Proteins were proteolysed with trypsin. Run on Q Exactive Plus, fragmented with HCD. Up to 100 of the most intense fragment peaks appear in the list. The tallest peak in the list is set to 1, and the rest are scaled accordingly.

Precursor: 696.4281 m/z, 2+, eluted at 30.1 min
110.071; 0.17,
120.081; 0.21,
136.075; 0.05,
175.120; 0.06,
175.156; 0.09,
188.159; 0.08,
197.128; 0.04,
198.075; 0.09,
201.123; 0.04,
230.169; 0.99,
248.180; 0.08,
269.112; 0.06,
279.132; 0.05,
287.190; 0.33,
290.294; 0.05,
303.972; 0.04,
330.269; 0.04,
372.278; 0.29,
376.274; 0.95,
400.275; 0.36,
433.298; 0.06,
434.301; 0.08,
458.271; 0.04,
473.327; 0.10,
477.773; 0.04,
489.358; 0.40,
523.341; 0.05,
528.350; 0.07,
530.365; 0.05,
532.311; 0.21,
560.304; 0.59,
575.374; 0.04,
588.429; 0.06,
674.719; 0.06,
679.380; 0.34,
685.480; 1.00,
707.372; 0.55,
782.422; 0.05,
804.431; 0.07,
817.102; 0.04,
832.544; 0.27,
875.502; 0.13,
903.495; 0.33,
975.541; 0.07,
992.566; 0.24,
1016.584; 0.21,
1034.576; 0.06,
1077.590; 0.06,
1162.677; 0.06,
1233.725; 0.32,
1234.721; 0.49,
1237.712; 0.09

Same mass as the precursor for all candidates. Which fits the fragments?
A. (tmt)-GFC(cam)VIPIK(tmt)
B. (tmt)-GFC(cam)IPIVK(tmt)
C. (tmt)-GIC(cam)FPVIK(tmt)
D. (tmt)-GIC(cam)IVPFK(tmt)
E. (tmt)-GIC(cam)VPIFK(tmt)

Answer: C, (tmt)-GIC(cam)FPVIK(tmt). Matched b and y ion counts: 5 for A, 7 for B, 13 for C, 8 for D and 8 for E.

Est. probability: 99%
Matched peaks:
m/z 120.081: imm. F
m/z 197.128: internal PV
m/z 230.169: intact tag
m/z 287.190: b(1)
m/z 372.278: a(2)
m/z 376.274: y(1)
m/z 400.275: b(2)
m/z 489.358: y(2)
m/z 532.311: a(3)
m/z 560.304: b(3)
m/z 588.429: y(3)
m/z 679.380: a(4)
m/z 685.480: y(4)
m/z 707.372: b(4)
m/z 804.431: b(5)
m/z 832.544: y(5)
m/z 875.502: a(6)
m/z 903.495: b(6)
m/z 975.541: y(6)-NH3
m/z 992.566: y(6)
m/z 1016.584: b(7)